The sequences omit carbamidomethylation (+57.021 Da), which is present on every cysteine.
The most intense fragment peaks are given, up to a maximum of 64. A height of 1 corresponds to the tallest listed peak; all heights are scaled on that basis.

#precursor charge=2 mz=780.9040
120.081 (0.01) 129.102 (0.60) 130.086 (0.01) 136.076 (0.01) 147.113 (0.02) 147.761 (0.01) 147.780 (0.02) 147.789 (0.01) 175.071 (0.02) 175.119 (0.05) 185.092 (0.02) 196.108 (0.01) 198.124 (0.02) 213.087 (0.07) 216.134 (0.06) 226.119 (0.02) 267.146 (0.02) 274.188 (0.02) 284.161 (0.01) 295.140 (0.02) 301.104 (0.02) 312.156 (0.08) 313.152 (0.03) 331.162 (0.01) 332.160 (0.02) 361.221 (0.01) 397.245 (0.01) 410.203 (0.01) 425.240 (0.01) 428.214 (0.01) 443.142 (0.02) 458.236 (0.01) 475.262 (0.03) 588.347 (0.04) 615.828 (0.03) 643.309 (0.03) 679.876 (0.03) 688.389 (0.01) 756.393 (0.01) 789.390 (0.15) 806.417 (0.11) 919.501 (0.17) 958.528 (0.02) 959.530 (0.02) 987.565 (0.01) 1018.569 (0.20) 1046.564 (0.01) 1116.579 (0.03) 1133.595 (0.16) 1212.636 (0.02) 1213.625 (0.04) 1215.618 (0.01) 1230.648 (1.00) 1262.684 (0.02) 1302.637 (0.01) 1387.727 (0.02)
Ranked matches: unidentified
Observed mass: 1559.793 Da

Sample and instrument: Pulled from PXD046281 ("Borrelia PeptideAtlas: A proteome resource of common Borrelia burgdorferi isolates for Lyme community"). The sample comes from Borreliella burgdorferi. Sample conditions: run type: fraction series; strain: B31-5A4; extract: total proteome, high pH reversed-phase fractionation; fraction: fraction 6.